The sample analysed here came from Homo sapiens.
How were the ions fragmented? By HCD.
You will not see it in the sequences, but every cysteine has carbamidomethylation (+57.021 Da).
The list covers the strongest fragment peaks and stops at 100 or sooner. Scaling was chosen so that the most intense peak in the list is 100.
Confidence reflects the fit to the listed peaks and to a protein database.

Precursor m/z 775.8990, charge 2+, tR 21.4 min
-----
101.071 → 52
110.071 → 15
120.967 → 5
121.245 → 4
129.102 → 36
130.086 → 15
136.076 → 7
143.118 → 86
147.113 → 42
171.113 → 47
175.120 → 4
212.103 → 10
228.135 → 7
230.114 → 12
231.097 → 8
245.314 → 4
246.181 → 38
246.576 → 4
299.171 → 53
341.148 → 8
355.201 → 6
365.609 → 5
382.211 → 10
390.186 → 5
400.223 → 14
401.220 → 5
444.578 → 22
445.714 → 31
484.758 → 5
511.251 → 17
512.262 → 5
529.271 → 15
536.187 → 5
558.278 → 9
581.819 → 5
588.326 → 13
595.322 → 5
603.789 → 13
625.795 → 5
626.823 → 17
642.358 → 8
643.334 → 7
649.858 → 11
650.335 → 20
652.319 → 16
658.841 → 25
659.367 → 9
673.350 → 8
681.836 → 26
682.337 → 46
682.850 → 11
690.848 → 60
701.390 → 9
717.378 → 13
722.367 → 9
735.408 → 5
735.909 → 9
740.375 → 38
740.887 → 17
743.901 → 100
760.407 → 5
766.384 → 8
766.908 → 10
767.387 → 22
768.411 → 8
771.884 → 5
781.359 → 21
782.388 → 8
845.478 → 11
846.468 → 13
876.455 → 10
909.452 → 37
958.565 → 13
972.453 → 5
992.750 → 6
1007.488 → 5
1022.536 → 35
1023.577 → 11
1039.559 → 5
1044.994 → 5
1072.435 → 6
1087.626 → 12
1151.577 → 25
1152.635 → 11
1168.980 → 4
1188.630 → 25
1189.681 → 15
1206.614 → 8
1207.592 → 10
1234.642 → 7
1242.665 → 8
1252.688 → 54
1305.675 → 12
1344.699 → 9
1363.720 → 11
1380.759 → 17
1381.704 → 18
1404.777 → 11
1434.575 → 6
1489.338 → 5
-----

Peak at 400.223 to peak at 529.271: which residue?
The gap amounts to 129.048; the matching residue is glutamate (E) at residue mass 129.043.

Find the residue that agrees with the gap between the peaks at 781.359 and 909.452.
The two peaks differ by 128.093; this matches lysine (K), residue mass 128.095.

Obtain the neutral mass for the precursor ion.
The m/z less the proton mass (1.00728), all multiplied by 2, is 1549.783 Da.

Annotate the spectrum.
y1+ +K	147.113
y2+ +V	246.181
y5+ +CM(+15.99)V	652.319
y6+ +E	781.359
y7+ +K	909.452
y8+ +L	1022.536
y9+ +E	1151.577
y10++ +T	626.823
y11++ +Q	690.848
y12++ +V	740.375
b2+ +AV	171.113
b3+ +Q	299.171
b4+ +T	400.223
b5+ +E	529.271
b10++	603.789
y1-H2O+	129.102
y1-NH3+	130.086
y10-CH4SO+	1188.630
y11-H2O++	681.836
y11-NH3++	682.337
b4-H2O+	382.211
b5-H2O+	511.251
a2+	143.118
prec-CH4SO++	743.901
prec-H2O++	766.908
prec-NH3++	767.387
int. QT-H2O	212.103
int. VQ	228.135
int. QT	230.114
int. TE	231.097
int. ECM(+15.99)V	536.187
imm. Q	101.071

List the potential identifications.
AVQTELKECM(+15.99)VVK, 0.99

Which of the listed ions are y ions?
y1, y2, y5, y6, y7, y8, y9, y10, y11 and y12.

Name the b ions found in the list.
b2, b3, b4, b5 and b10.